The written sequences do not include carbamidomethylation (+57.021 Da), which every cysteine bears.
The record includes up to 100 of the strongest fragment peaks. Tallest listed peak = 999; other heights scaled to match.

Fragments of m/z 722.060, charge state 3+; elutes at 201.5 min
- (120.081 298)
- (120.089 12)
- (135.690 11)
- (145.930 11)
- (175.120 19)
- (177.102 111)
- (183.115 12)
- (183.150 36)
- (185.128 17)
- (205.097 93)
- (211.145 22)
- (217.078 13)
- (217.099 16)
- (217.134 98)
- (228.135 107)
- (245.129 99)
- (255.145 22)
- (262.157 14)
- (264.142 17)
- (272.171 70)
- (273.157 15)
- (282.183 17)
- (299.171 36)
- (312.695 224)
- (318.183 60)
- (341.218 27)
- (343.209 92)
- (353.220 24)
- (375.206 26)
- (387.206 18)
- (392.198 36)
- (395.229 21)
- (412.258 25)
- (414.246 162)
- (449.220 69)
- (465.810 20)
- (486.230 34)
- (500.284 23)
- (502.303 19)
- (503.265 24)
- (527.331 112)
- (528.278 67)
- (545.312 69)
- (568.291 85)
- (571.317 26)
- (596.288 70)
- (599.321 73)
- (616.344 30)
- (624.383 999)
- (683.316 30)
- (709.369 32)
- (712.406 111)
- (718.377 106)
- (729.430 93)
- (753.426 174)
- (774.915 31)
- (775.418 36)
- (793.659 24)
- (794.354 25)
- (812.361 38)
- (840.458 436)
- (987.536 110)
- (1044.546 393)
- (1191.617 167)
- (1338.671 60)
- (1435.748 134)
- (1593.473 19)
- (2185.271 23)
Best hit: GFLNLALPFFGFSEPLAAPR
Certainty: 0.99
Close rivals: none in contention
PTMs: none
Chemical formula: C106H154N24O25
Protein: Ubiquitin-like modifier-activating enzyme 1 (UBA1, P22314)
Protein positions: 925-944
Taxon: Homo sapiens
Observed mass: 2163.158 Da
Stretches of unproven order: G1-F2, N4-L5
Fragment ions: y1 = 175.12; y2 = 272.17; y3 = 343.21; y4 = 414.25; y5 = 527.33; y6 = 624.38; y6^2 = 312.70; y7 = 753.43; y8 = 840.46; y9 = 987.54; y10 = 1044.55; y11 = 1191.62; y12 = 1338.67; y13 = 1435.75; y13^2 = 718.38; y14^2 = 774.92; b2 = 205.10; b3 = 318.18; b5 = 545.31; b6 = 616.34; b7 = 729.43; y2-NH3 = 255.15; y13-H2O^2 = 709.37; b5-NH3 = 528.28; b6-NH3 = 599.32; b7-NH3 = 712.41; a2 = 177.10; int. LP-CO = 183.15; int. LA = 185.13; int. LP = 211.15; int. PF-CO = 217.13; int. LN = 228.14; int. PF = 245.13; int. ALP = 282.18; int. NLA = 299.17; int. LNL = 341.22; int. PLAA = 353.22; int. FLN = 375.21; int. PFF = 392.20; int. LNLA = 412.26; int. PFFG = 449.22; int. PFFGF = 596.29; int. PFFGFS = 683.32; immonium F = 120.08; y14^2+i = 775.42

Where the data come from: This one is from Homo sapiens. Recorded for this sample: run type: fraction series; strain: HEK293; material: cells; dose: 250 µg peptide; fraction: 03. Ions fragmented via HCD.